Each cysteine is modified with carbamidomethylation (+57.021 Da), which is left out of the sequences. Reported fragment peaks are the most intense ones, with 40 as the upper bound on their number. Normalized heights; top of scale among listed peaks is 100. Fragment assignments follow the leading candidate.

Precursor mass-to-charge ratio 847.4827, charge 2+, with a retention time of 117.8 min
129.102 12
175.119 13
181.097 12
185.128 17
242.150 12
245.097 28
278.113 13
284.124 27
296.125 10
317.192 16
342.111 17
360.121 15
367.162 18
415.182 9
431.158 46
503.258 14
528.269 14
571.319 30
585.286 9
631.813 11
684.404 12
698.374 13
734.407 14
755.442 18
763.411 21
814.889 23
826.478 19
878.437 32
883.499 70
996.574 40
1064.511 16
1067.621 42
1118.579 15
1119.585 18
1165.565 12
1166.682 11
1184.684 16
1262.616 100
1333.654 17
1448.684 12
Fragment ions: 175.119 -> y1 +R, 571.319 -> y5, 684.404 -> y6 +L, 755.442 -> y7 +A, 826.478 -> y8 +A, 883.499 -> y9 +G, 1067.621 -> y11 +AL, 1166.682 -> y12 +V, 185.128 -> b2 +IA, 528.269 -> b5 +VDE, 698.374 -> b7 +VA, 242.150 -> internal ALG, 415.182 -> internal AVDE
Best hit: IAVDEVALGAALPEIGR
Chance of being right: 99%
Molecular formula: C75H128N20O24; Calculated mass: 1692.9410 Da; Error: +5.8 ppm; Bonds covered: 10 of 16; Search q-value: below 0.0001
Likely co-fragmented peptide: M[Oxidation]PDAPTWDFIADAAR (2+, m/z 846.89): 245.097 -> b2, 317.192 -> y3, 360.121 -> b3, 431.158 -> b4, 503.258 -> y5, 763.411 -> y7, 878.437 -> y8, 1064.511 -> y9, 1165.565 -> y10, 1262.616 -> y11, 1333.654 -> y12, 1448.684 -> y13

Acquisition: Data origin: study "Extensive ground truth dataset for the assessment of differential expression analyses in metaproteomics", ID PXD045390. Digestion: trypsin. These are HCD spectra acquired on Orbitrap Exploris 480.